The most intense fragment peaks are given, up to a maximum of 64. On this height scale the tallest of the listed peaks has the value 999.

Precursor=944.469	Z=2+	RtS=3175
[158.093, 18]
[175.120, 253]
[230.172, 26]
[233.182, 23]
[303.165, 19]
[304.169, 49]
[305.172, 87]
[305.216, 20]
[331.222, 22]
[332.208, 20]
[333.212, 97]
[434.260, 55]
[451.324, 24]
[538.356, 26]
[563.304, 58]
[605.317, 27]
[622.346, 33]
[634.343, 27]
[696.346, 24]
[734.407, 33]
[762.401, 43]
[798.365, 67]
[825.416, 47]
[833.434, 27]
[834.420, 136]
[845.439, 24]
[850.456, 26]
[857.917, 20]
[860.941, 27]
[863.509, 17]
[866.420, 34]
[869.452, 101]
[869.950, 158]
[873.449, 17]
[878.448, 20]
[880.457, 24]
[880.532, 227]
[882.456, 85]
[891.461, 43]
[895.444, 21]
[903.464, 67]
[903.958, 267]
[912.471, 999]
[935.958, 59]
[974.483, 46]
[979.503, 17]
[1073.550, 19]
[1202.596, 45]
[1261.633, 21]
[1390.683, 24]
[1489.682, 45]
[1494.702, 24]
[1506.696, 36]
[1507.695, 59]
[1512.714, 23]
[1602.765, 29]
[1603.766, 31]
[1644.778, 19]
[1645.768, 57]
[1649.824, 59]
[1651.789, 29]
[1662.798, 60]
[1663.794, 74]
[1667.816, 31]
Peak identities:
175.12,y1+ +R
331.22,y2+ +R
622.35,y4+ +QY
850.46,y6+ +VE
979.50,y7+ +E
434.26,b1+ +(tmtpro)-E
563.30,b2+ +E
634.34,b3+ +A
762.40,b4+ +Q
158.09,y1-NH3+
605.32,y4-NH3+
833.43,y6-NH3+
1261.63,y10-CH4SO+
1390.68,y11-CH4SO+
845.44,b5-CH4SO+
974.48,b6-CH4SO+
1073.55,b7-CH4SO+
1202.60,b8-CH4SO+
1649.82,b11-CH4SO+
734.41,a4+
912.47,precursor-CH4SO++
935.96,precursor-NH3++
305.22,tag ion
Top hit: (tmtpro)-EEAQM(ox)EVEQYRR
Estimated probability: 0.99
Mods: a TMTpro tag on the N-terminus and oxidation on M5
Molecular formula: C72[13C]7H127N21[15N]2O28S
Calculated mass: 1886.9117 Da
Bond coverage: 9 of 11
Protein: V-type proton ATPase subunit G 2 (Atp6v1g2, Q9WTT4)
Position in protein: 38-49
Organism: Mus musculus
Measured neutral mass: 1886.923 Da
Order not fixed by the main ion series: V7-E8, Q9-Y10

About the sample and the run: The sample was taken from Mus musculus. Conditions of this sample: run type: fraction series; material: hippocampus; fraction: 13. Enzyme: trypsin. Spectra were recorded on Orbitrap Exploris 480 using HCD fragmentation.